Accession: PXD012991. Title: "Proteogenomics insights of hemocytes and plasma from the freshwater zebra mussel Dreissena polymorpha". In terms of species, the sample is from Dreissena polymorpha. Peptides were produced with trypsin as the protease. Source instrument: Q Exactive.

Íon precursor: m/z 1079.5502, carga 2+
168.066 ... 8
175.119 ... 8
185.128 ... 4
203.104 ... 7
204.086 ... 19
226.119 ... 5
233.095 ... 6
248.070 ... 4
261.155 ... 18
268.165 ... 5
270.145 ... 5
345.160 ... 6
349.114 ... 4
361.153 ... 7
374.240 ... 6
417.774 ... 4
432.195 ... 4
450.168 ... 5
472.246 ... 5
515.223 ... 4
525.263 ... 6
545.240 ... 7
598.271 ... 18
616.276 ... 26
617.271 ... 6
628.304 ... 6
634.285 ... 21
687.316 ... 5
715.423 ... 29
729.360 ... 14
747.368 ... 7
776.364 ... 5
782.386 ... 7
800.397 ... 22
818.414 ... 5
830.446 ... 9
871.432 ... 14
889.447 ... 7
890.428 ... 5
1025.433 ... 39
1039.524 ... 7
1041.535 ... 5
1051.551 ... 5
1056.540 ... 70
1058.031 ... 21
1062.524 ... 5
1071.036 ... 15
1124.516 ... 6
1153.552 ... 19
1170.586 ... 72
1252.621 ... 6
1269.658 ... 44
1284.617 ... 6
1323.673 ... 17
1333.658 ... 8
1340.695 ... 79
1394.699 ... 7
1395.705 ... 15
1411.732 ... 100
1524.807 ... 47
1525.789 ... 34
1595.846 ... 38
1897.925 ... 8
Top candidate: TTSC(+57.02)LALAAVNPEDRNALNK
ID confidence: 99%
Not ruled out: none close
PTMs: carbamidomethylation on C4
Elemental formula: C89H152N28O32S
Calculated monoisotopic mass: 2157.0848 Da
Protein match: 60S ribosomal protein L7a (DPMN_156138, A0A9D4J7A4)
Protein positions: 198-217
Assigned peaks: y2+ (261.16), y3+ (374.24), y6+ (715.42), y7+ (830.45), y9+ (1056.54), y10+ (1170.59), y11+ (1269.66), y12+ (1340.70), y13+ (1411.73), y14+ (1524.81), y15+ (1595.85), b2+ (203.10), b4+ (450.17), b6+ (634.29), b7+ (747.37), b8+ (818.41), b9+ (889.45), b15++ (800.40), b18+ (1897.93), y9-NH3+ (1039.52), y10-NH3+ (1153.55), y11-NH3+ (1252.62), y12-NH3+ (1323.67), y13-NH3+ (1394.70), b5-H2O+ (545.24), b6-H2O+ (616.28), b7-H2O+ (729.36), b9-H2O+ (871.43), precursor-NH3++ (1071.04), internal-LA (185.13), internal-SC(+57.02) (248.07), internal-C(+57.02)LA (345.16), internal-SC(+57.02)L (361.15), internal-EDRN (515.22)